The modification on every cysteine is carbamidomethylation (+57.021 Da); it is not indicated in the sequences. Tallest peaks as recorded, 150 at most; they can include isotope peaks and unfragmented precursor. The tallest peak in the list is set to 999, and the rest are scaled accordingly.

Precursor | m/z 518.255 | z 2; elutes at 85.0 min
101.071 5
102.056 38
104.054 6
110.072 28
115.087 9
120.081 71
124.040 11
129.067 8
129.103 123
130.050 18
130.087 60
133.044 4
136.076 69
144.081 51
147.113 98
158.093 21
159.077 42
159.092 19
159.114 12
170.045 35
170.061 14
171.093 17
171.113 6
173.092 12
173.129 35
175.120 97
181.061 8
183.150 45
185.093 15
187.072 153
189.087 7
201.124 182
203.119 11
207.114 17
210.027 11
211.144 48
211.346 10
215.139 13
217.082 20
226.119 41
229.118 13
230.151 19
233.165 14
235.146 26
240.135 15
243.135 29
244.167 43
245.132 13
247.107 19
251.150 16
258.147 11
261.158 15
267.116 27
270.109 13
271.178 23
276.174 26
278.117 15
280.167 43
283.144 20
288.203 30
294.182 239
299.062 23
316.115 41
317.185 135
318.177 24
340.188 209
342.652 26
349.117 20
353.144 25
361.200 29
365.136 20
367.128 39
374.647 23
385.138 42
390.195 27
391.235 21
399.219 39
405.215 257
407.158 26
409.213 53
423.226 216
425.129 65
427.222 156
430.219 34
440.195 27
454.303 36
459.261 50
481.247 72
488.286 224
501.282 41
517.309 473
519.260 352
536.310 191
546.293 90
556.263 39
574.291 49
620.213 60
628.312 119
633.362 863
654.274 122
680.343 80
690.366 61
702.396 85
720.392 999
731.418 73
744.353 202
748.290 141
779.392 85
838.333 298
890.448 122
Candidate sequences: {"[Acetyl]-SGESPLEFK": 0.99}
Modifications: acetylation on the N-terminus
Calculated mass: 1034.4920 Da
Intensity explained: 48%
From protein: Guanine nucleotide-binding protein (BN1205_037410, A0A0F7VB49)
Organism: Toxoplasma gondii
Peak identities:
147.113 → y1
294.182 → y2
423.226 → y3
536.310 → y4
633.362 → y5
317.185 → y5 2+
720.392 → y6
130.050 → b1
187.072 → b2
316.115 → b3
129.103 → y1-H2O
130.087 → y1-NH3
276.174 → y2-H2O
405.215 → y3-H2O
385.138 → b4-H2O
102.056 → a1
159.077 → a2
183.150 → internal PL-CO
185.093 → internal SP
189.087 → internal ES-CO
211.144 → internal PL
215.139 → internal LE-CO
217.082 → internal ES
243.135 → internal LE
340.188 → internal PLE
427.222 → internal ESPL
120.081 → Imm-F

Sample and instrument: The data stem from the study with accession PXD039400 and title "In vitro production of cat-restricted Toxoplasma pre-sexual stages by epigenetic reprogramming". Organisms in this study: Homo sapiens and Toxoplasma gondii RH. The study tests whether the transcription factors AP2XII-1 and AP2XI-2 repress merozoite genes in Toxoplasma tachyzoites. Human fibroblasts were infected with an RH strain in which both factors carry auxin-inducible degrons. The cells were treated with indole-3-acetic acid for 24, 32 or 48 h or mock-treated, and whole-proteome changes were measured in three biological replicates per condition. Experimental condition: strain: RH AP2XII-1 mAID / AP2XI-2 mAID; material: infected human foreskin fibroblast cells; genotype: AP2XII-1 and AP2XI-2 conditional double knockdown (auxin-inducible degron); treatment: indole-3-acetic acid (AP2 depletion); time: 48 h; medium: DMEM with 10% fetal bovine serum. Proteins were proteolysed with trypsin. The instrument used was Q Exactive HF.